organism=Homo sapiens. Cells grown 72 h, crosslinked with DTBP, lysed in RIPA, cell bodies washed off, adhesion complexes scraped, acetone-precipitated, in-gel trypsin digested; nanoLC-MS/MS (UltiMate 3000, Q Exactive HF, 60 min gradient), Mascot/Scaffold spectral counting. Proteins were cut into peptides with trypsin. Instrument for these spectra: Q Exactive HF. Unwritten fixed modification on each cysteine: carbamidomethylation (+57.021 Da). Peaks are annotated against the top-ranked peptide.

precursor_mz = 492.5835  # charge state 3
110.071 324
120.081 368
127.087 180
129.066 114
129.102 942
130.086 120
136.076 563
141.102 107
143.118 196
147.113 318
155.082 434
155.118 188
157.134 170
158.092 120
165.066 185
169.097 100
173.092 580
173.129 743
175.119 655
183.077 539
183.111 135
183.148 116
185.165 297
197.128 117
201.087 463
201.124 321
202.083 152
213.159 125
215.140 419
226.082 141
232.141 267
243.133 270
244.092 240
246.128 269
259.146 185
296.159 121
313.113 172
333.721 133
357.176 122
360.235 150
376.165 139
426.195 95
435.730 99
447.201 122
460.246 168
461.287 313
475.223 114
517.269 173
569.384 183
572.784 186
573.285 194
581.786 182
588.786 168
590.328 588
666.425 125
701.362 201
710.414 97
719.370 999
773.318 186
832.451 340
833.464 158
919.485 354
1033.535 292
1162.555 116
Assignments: 719.37 y6; 173.13 internal-SL-CO; 175.12 y1; 590.33 y5; 173.09 a2; 183.08 b2-H2O; 201.09 b2; 215.14 internal-LE-CO; 919.49 y8; 832.45 y7; 201.12 internal-SL; 461.29 y4; 1033.54 y9; 243.13 internal-LE; 232.14 y2; 244.09 internal-EN; 701.36 y6-H2O; 573.29 y10-H2O²⁺+i; 572.78 y10-H2O²⁺; 581.79 y10²⁺; 517.27 y9²⁺; 460.25 y8²⁺; 202.08 internal-NS; 360.24 y3; 226.08 internal-EN-H2O; 183.11 internal-SL-H2O; 357.18 internal-LEN; 296.16 b3-H2O; 158.09 y1-NH3
Rank 1: (ac)-ASLENSLEETKGR 0.85
Molecular formula: C60H102N18O25; Theoretical neutral mass: 1474.7264 Da; Matched intensity: 56%; Backbone bonds with an ion: 11 of 12; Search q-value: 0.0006; Measured neutral mass: 1474.729 Da; Residues the ladder does not order: A1-S2